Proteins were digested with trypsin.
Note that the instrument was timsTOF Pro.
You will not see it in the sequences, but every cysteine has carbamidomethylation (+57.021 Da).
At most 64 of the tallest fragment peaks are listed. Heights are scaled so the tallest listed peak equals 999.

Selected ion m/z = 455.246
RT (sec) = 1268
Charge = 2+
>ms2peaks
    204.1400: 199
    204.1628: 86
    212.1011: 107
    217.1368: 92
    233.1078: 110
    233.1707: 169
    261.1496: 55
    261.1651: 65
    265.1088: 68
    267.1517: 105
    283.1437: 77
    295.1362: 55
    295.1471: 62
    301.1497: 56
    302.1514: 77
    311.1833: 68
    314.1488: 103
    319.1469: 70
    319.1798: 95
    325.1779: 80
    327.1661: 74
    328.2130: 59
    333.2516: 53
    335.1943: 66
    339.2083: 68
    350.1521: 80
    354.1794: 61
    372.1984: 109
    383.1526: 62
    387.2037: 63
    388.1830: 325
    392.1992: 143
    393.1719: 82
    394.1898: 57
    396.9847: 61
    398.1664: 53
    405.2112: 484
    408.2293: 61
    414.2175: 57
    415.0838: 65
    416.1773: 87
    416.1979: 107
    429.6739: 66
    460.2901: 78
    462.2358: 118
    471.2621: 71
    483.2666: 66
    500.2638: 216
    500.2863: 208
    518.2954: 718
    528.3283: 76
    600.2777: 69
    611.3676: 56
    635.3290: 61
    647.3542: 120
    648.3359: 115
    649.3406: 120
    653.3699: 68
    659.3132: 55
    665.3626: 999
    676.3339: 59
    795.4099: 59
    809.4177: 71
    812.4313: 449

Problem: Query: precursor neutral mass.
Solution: First m/z − 1.00728, then × 2: 908.477 Da.

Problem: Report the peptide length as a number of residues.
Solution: 8 residues.

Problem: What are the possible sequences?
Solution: {"PFFLSNGK": "99%"}

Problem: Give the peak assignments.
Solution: a2 (217.1368); int. FF-CO (267.1517); int. FF (295.1471); y3-NH3 (301.1497); y4-H2O (387.2037); y4-NH3 (388.1830); b3 (392.1992); y4 (405.2112); int. FFL (408.2293); int. FLSN (462.2358); y5-H2O (500.2863); y5 (518.2954); y6-H2O (647.3542); y6-NH3 (648.3359); y6 (665.3626); y7-NH3 (795.4099); y7 (812.4313)

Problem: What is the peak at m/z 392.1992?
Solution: The ion b3 accounts for m/z 392.1992: the first 3 residues (PFF), charge 1+.

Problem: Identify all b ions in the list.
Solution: b3.

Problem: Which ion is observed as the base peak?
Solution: Peak at m/z 665.3626, assigned y6: the last 6 residues (FLSNGK), charge 1+.

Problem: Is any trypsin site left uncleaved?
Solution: It has none.